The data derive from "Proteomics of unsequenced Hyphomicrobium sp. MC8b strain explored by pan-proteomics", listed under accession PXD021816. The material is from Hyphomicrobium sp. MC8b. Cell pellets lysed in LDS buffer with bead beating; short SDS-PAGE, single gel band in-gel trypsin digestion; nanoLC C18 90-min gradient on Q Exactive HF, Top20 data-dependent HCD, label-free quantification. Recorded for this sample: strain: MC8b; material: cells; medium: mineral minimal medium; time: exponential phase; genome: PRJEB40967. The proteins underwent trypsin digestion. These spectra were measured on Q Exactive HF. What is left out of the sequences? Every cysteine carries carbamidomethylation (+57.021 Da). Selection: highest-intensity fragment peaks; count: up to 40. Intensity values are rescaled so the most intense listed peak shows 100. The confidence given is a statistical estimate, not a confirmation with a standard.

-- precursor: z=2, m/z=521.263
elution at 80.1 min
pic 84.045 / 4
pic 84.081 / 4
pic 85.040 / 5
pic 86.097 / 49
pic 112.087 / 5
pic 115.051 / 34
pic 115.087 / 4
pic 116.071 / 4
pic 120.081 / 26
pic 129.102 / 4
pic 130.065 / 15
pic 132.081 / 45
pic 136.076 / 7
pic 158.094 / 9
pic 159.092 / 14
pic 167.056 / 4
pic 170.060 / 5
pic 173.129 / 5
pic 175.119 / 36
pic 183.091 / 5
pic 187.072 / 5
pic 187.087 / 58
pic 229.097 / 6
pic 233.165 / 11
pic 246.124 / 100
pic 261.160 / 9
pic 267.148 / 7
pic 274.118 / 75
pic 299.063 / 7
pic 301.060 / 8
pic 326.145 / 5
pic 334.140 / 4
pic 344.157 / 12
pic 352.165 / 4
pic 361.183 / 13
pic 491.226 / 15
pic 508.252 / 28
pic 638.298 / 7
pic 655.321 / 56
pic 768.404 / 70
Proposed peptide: SWLFFGER (confident)
Chemical formula: C51H68N12O12 | Calculated monoisotopic mass: 1040.5080 Da | Matched intensity: 70% | Backbone bonds with an ion: 5 of 7 | Order not shown by the fragments: S1-W2, G6-E7
What each peak is: y1 = 175.119 | y3 = 361.183 | y4 = 508.252 | y5 = 655.321 | y6 = 768.404 | b2 = 274.118 | y1-NH3 = 158.094 | y3-NH3 = 344.157 | y4-NH3 = 491.226 | y5-NH3 = 638.298 | a2 = 246.124 | GE internal = 187.072 | LF-CO internal = 233.165 | LF internal = 261.160 | FGE internal = 334.140 | FFG internal = 352.165 | imm. E-H2O = 84.045 | imm. L/I = 86.097 | imm. R-NH3 = 112.087 | imm. F = 120.081 | imm. W = 159.092